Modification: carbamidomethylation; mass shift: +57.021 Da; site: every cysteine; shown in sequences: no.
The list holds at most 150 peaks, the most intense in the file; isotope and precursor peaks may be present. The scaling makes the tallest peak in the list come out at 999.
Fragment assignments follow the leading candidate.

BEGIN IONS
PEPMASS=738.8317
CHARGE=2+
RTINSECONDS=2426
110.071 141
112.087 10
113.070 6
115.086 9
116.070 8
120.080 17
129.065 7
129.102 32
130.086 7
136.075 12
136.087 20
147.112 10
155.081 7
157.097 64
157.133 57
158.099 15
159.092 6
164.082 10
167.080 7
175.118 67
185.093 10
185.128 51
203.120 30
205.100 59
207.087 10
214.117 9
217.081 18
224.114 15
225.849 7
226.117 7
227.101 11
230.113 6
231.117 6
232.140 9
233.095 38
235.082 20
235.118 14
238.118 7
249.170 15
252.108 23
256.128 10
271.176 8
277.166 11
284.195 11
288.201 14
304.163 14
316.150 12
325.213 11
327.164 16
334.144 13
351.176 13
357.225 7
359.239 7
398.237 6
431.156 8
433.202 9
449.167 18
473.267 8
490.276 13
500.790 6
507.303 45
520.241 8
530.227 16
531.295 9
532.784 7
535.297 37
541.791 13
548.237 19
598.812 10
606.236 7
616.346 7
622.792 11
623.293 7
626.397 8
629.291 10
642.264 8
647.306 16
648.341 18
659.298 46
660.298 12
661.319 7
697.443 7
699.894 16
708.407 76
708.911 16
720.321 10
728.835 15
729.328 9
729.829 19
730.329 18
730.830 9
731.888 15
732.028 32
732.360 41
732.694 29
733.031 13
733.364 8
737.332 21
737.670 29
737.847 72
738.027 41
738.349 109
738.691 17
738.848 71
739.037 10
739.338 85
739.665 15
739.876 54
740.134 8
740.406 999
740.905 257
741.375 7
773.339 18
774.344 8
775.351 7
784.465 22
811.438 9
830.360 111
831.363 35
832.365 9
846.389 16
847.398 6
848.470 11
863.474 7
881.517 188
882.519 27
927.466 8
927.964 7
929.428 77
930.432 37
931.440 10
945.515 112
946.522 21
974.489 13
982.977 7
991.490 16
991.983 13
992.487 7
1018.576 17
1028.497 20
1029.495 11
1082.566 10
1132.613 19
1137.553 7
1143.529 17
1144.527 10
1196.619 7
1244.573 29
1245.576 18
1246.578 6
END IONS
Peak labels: 830.360 -> y7, 929.428 -> y8, 175.118 -> y1, 205.100 -> a2, 659.298 -> y5, 233.095 -> b2, 930.432 -> y8 isotope, 831.363 -> y7 isotope, 1244.573 -> y11, 1028.497 -> y9, 548.237 -> b5, 729.829 -> parent-H2O++, 449.167 -> b4, 1245.576 -> y11 isotope, 773.339 -> y6, 730.329 -> parent-H2O++ isotope, 1143.529 -> y10, 647.306 -> b6, 530.227 -> b5-H2O, 304.163 -> y2, 334.144 -> b3, 660.298 -> y5 isotope, 316.150 -> int. TDV, 622.792 -> y11++, 1029.495 -> y9 isotope, 1144.527 -> y10 isotope, 112.087 -> imm. R-NH3, 931.440 -> y8 2nd isotope, 629.291 -> b6-H2O, 832.365 -> y7 2nd isotope, 433.202 -> y3, 730.830 -> parent-H2O++ 2nd isotope, 642.264 -> y5-NH3, 520.241 -> a5, 774.344 -> y6 isotope, 431.156 -> b4-H2O, 775.351 -> y6 2nd isotope, 623.293 -> y11++ isotope, 1246.578 -> y11 2nd isotope
Candidate: TMTDVVGNPEEER
Probability correct: 99%
Chemical formula: C59H97N17O25S | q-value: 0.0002 | Taxon: Homo sapiens | Observed mass: 1475.649 Da | Residues the ladder does not order: T1-M2, P9-E10

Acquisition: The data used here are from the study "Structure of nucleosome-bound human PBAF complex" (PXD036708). The origin of the sample is Homo sapiens. The sample: strain: Expi293F; material: purified recombinant PBAF complex bound to acetylated nucleosome; treatment: DSS cross-linking with ADP-BeF3. The protein sample was treated with trypsin for digestion. Tandem mass spectra were obtained on Q Exactive by means of HCD fragmentation.